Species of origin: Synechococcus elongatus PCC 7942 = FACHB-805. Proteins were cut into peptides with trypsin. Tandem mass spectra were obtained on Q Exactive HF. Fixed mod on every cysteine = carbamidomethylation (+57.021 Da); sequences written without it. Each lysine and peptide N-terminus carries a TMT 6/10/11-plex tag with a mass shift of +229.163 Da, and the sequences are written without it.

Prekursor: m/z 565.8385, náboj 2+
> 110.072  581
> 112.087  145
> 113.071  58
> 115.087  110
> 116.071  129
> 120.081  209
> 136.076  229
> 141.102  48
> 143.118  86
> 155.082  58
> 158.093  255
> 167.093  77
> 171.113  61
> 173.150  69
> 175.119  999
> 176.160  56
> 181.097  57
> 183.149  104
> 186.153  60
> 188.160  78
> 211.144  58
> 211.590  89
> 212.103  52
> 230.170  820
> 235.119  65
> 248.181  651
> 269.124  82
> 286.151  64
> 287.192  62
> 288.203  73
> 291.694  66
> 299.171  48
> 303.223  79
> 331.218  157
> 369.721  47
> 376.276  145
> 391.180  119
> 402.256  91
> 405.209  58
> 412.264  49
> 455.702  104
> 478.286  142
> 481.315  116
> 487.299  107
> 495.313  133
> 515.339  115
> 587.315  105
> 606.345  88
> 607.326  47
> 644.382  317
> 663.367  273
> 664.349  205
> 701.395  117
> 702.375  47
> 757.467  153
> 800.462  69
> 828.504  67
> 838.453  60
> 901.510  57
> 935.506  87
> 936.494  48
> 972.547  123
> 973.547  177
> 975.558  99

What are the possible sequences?
TALELAQR
Probability: 0.99

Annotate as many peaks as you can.
ion	m/z
immonium R-NH3	112.087
y1-NH3	158.093
y1	175.119
tag ion	230.170
y2-NH3	286.151
a1	303.223
b1	331.218
b2	402.256
y4	487.299
b3	515.339
b4	644.382
b5	757.467
y7	800.462
b6	828.504